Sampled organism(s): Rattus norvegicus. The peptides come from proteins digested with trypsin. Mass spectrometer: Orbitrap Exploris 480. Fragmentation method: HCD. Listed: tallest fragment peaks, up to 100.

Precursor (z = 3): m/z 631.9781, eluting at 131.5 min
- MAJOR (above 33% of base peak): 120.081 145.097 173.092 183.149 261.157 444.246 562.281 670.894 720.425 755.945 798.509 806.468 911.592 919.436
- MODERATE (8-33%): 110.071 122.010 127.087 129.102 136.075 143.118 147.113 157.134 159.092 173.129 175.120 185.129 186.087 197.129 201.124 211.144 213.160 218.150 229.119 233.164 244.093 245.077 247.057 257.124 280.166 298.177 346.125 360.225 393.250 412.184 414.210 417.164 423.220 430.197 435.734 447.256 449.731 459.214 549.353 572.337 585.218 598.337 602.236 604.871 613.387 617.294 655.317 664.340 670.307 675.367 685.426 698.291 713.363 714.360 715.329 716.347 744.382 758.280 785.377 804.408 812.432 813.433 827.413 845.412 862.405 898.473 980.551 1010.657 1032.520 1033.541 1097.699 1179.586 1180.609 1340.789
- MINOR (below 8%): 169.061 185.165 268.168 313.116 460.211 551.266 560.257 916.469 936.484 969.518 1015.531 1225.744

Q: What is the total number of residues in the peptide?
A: 18 residues long.

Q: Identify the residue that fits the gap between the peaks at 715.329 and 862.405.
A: They sit 147.076 apart, and that matches phenylalanine (F) (residue mass 147.068).

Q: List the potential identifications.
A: ANAPC[+45.9877]VIFIDELDSVGGK, very high, 99%

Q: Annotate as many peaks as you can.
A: y1 (147.113) | y3 (261.157) | y4 (360.225) | y5 (447.256) | y6 (562.281) | y7 (675.367) | y8 (804.408) | y9 (919.436) | y10 (1032.520) | y11 (1179.586) | b2 (186.087) | b3 (257.124) | b6 (602.236) | b7 (715.329) | b8 (862.405) | y1-18 (129.102) | b2-17 (169.061) | b6-17 (585.218) | b7-17 (698.291) | int PC[+45.9877]V (346.125) | int APC[+45.9877]V (417.164) | imm. F (120.081)

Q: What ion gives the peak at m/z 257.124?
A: m/z 257.124, ion b3, the first 3 residues (ANA), charge 1+.

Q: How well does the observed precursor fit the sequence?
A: The mass error is +5.9 ppm, as the calculated m/z is 631.9744.

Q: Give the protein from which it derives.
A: ATP-dependent zinc metalloprotease YME1L1 (Yme1l1, Q925S8), residues 371 to 388.